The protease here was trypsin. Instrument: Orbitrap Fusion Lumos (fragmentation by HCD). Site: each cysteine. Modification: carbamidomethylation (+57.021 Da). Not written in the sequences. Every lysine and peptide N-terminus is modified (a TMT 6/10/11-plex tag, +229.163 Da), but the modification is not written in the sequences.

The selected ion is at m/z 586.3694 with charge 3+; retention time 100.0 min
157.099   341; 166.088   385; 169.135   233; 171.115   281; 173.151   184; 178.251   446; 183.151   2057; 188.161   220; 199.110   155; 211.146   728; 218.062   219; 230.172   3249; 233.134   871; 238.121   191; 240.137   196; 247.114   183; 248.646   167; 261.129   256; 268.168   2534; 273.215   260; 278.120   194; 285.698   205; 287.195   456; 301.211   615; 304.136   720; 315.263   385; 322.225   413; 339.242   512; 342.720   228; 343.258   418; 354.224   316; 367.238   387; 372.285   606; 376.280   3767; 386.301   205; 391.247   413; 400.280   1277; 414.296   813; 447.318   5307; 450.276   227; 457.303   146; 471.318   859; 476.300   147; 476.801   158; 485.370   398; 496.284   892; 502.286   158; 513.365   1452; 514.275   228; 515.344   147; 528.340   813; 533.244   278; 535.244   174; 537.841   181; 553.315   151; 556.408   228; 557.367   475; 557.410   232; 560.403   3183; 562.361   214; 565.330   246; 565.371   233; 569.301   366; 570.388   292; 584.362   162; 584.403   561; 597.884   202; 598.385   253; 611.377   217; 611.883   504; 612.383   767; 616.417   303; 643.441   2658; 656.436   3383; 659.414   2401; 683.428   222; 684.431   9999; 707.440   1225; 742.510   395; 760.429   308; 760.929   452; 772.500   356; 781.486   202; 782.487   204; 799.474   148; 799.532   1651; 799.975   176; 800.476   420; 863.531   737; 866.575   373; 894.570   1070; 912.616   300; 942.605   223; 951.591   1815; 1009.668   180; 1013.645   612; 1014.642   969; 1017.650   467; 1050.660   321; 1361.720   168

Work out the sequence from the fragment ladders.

A precursor at m/z 586.3694 with charge 3+ means a neutral mass of 1756.086 Da.

y series, read from the C-terminus, starting from water plus a proton (19.018):
y1 376.280: +357.262 = K(+229.16)
y2 447.318: +71.038 = A
y3 560.403: +113.085 = L/I
y4 707.440: +147.037 = M(+15.99)
y? 863.531: +156.091 = a mass that would fit R, or G + V
From the last y ion up to MH+: 893.56 = a gap of unknown composition

b series, reading in from the N-terminus, initial value a proton (1.007):
b1 301.211: +300.204 = A with the terminal +229.16
b2 414.296: +113.085 = L/I
b3 471.318: +57.022 = G
b4 528.340: +57.022 = G
b? 684.431: +156.091 = a mass that would fit R, or G + V
b? 781.486: +97.055 = P
b? 894.570: +113.084 = L/I
b? 951.591: +57.021 = G
b? 1050.660: +99.069 = V

What the steps support is ALGG<gap 156.091>PLGVM[Oxidation]LAK; they leave the rest open. L is written for L/I.

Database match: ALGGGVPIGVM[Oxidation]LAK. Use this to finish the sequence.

156.091 = GV (calculated 156.090)
The peptide's calculated mass is 1756.069 Da.

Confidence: very high, 99%
Peak assignments: 157.099 (internal-GV), 171.115 (internal-LG), 183.151 (internal-PI-28), 211.146 (internal-PI), 230.172 (tag ion), 233.134 (internal-M[Oxidation]L-28), 247.114 (internal-VM[Oxidation]), 261.129 (internal-M[Oxidation]L), 268.168 (internal-PIG), 273.215 (a1), 301.211 (b1), 304.136 (internal-GVM[Oxidation]), 322.225 (y4-64^2), 354.224 (y4^2), 367.238 (internal-GVPI), 376.280 (y1), 386.301 (a2), 414.296 (b2), 447.318 (y2), 471.318 (b3), 514.275 (internal-PIGVM[Oxidation]), 528.340 (b4), 560.403 (y3), 643.441 (y4-64), 656.436 (a6), 684.431 (b6), 707.440 (y4), 742.510 (y5-64), 781.486 (b7), 782.487 (b7 iso1), 799.532 (y6-64), 863.531 (y6), 866.575 (a8), 894.570 (b8), 912.616 (y7-64), 951.591 (b9), 1009.668 (y8-64), 1050.660 (b10)